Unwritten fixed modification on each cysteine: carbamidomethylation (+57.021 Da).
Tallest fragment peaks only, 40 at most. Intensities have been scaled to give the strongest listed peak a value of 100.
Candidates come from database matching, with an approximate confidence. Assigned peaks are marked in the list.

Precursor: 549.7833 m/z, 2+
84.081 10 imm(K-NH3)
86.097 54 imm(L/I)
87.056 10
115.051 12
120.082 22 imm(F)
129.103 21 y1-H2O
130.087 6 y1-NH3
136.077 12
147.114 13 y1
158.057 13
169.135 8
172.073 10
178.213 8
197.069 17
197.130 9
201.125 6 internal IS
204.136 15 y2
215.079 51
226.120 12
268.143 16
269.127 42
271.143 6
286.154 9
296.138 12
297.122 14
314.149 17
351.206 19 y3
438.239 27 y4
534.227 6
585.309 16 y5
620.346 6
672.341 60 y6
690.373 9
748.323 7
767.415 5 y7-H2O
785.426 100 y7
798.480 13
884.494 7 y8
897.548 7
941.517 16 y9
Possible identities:
1. [Acetyl]-N[Deamidated]GVISFSFGK - 0.65
2. [Acetyl]-NGVISFSFGK at M+1 - 0.25
Neutral mass: 1097.552 Da

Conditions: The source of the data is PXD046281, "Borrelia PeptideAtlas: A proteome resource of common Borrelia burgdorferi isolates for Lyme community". Source organism: Borreliella burgdorferi. Sample conditions: run type: fraction series; strain: B31-5A4; extract: total proteome, high pH reversed-phase fractionation; fraction: fraction 10.